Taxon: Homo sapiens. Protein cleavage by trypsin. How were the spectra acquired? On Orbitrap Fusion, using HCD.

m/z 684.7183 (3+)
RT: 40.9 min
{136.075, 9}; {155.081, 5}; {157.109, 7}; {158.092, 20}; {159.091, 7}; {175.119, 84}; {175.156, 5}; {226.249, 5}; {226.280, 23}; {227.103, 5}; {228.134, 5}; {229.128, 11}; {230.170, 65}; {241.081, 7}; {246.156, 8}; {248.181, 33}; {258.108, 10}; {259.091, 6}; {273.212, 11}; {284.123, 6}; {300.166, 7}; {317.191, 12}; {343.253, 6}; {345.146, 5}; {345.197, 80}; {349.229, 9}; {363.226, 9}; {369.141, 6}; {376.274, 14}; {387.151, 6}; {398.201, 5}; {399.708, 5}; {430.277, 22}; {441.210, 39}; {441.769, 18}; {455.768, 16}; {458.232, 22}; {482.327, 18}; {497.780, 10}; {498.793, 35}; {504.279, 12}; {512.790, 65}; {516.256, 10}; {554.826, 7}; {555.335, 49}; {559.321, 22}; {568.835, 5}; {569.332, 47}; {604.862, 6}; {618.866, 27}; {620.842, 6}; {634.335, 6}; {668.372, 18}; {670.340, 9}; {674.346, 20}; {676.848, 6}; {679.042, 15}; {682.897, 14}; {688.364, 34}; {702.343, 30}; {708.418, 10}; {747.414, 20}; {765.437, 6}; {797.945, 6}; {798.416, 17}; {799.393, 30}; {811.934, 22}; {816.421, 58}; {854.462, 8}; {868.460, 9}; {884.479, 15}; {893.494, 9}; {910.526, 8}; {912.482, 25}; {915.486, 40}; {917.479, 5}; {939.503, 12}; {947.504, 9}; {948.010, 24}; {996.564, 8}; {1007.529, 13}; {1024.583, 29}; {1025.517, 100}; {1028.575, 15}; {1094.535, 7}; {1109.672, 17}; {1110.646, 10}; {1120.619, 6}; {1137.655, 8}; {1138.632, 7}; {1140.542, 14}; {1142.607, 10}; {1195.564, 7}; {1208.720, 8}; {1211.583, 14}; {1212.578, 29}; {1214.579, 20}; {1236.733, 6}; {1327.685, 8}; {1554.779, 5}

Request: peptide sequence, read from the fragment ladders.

The precursor at m/z 684.7183 with charge 3+ has a neutral mass of 2051.133 Da.

y series read C-terminus first; origin at water plus a proton (19.018):
y1 175.119: +156.101 = R
y2 246.156: +71.037 = A
y3 317.191: +71.035 = A
y4 430.277: +113.086 = L/I
y5 559.321: +129.044 = E
y6 688.364: +129.043 = E
y7 816.421: +128.057 = Q
y8 915.486: +99.065 = V
y9 1028.575: +113.089 = L/I
y10 1142.607: +114.032 = N
y12 1327.685: +185.078 = a gap consistent with A + N, or G + Q
Between the last y ion and the whole peptide (MH+): 724.46 = unidentified residues

b series | from N-terminus | start H+ (1.007):
b1 343.253: +342.246 = L/I with the terminal +229.16
b? 910.526: +567.273 = unidentified residues
b? 1024.583: +114.057 = N
b? 1137.655: +113.072 = L/I
b? 1236.733: +99.078 = V

Joining the ladders at b 343.253 and y 1327.685: 382.21 = unidentified residues

Partial sequence: [TMT6plex]-L[382.21 Da][185.078 Da]NLVQEELAAR. L is written for L/I.

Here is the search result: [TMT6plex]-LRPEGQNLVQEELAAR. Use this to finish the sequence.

RPE weighs 382.196, for the gap of 382.21.
GQ weighs 185.080, for the gap of 185.078.
Peptide mass: 2051.133 Da (calculated).

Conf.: secure, 99%
Annotated peaks:
- y_1, 175.119
- y_2, 246.156
- y_3, 317.191
- y_4, 430.277
- y_5, 559.321
- y_6, 688.364
- y_7, 816.421
- y_8, 915.486
- y_9, 1028.575
- y_10, 1142.607
- y_12, 1327.685
- b_1, 343.253
- b_4^2+, 363.226
- b_6, 910.526
- b_6^2+, 455.768
- b_7, 1024.583
- b_7^2+, 512.790
- b_8, 1137.655
- b_8^2+, 569.332
- b_9, 1236.733
- b_9^2+, 618.866
- b_10^2+, 682.897
- b_11^2+, 747.414
- b_12^2+, 811.934
- b_15^2+, 939.503
- y_1-18, 157.109
- y_1-17, 158.092
- y_2-17, 229.128
- y_3-17, 300.166
- y_6-18, 670.340
- y_7-18, 798.416
- y_7-17, 799.393
- y_7-18^2+, 399.708
- b_2-17, 482.327
- b_4-17, 708.418
- b_5-17, 765.437
- b_6-17, 893.494
- b_7-17, 1007.529
- b_7-17^2+, 504.279
- b_8-17, 1120.619
- p-17^3+, 679.042
- int PE, 227.103
- int NL, 228.134
- int EE-18, 241.081
- int QE, 258.108
- int EE, 259.091
- int PEG, 284.123
- int QEE-18, 369.141
- int QEE, 387.151
- intact tag, 230.170